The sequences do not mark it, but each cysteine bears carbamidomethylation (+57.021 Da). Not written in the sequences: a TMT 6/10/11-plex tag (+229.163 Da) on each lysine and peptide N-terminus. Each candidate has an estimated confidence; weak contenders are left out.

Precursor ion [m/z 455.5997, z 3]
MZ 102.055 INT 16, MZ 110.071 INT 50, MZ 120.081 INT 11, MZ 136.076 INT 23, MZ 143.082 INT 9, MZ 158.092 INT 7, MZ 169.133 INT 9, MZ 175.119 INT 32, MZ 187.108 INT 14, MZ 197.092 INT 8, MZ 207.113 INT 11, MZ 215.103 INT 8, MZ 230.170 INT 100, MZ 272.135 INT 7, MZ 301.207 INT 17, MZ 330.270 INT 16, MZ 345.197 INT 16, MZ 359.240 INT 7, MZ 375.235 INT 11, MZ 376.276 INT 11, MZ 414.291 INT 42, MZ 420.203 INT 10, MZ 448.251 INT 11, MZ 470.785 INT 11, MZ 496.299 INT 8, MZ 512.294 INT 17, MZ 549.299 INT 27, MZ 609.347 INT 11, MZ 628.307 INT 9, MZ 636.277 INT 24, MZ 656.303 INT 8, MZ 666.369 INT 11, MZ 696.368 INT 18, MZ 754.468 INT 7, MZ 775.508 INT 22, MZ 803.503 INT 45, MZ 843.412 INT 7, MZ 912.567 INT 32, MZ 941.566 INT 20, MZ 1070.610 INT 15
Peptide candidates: {"ALPSTGPHSLR": "almost certain, 99%"}
Modified residues: only the fixed ones
Formula: C57[13C]4H102N17[15N]O17
Theoretical neutral mass: 1363.7775 Da
Error: -0.2 ppm
Intensity explained: 41%
Bonds covered: 7 of 10
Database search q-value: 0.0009
Source protein: Sorting nexin-30 (SNX30, Q5VWJ9)
Location: 8-18
Measured neutral mass: 1363.777 Da
Explained peaks:
110.07,H immonium
158.09,y1-NH3
175.12,y1
230.17,intact tag
301.21,b1
375.24,y3
414.29,b2
512.29,y4
609.35,y5
666.37,y6

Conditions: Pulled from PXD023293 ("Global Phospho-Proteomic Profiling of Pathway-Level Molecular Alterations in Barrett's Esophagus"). The sample originates from Homo sapiens. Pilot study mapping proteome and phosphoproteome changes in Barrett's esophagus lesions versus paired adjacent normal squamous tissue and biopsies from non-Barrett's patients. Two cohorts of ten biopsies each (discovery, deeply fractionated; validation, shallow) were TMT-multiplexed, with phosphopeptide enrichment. Sample details: material: esophageal biopsy; multiplexed: Barrett's esophagus, paired adjacent normal and non-Barrett's control biopsies. Proteins were subjected to digestion with trypsin. Note that the instrument was Q Exactive HF-X. Fragment peaks have been charge-reduced to 1+ wherever their charge could be determined.